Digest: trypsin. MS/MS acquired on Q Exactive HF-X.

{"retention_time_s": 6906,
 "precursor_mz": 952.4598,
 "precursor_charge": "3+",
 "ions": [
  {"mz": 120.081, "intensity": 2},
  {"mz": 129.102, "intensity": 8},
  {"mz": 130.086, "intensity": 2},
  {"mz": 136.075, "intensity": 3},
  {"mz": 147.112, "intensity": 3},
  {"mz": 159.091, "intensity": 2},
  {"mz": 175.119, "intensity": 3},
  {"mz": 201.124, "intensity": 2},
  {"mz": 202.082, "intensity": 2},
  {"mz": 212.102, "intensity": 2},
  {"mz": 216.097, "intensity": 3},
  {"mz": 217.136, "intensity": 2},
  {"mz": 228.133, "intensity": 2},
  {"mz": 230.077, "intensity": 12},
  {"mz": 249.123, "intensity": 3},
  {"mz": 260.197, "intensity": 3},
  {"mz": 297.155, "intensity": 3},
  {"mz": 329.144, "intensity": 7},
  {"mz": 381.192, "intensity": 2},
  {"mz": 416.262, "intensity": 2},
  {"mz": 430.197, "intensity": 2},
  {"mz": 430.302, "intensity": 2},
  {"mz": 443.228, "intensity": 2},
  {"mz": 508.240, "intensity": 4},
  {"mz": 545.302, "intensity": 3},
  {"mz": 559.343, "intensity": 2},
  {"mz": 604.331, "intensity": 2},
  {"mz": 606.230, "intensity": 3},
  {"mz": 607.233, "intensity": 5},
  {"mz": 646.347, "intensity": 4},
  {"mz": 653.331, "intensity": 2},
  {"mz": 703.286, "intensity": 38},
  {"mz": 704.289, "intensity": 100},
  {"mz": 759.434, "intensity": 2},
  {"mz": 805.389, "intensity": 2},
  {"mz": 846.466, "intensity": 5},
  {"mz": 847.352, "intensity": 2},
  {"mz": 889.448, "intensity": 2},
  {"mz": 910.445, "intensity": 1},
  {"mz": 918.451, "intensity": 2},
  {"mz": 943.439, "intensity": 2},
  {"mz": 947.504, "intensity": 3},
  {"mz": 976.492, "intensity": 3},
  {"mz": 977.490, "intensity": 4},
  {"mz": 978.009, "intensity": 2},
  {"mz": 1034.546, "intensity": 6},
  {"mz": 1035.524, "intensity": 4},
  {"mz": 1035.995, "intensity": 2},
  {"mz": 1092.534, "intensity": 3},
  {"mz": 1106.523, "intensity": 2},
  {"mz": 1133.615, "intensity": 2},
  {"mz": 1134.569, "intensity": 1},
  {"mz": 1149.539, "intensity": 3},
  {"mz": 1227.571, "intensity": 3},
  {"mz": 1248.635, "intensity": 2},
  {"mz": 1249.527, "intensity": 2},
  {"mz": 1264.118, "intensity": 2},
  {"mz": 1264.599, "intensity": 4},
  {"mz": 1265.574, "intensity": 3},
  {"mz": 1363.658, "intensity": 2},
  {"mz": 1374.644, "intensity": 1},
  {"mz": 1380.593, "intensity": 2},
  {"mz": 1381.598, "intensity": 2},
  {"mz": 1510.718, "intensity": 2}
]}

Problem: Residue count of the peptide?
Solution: Length: 26 residues.

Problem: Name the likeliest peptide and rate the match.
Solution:
* NDVTQDLDASTGKFDDVSTSLTEIQR, firm

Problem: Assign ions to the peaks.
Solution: y1 175.12, y3 416.26, y4 545.30, y5 646.35, y6 759.43, y7 846.47, y8 947.50, y9 1034.55, y10 1133.62, y11 1248.64, y12 1363.66, y13 1510.72, y18(2+) 978.01, y21(2+) 1149.54, y23(2+) 1264.12, b2 230.08, b3 329.14, b4 430.20, a2 202.08, F immonium 120.08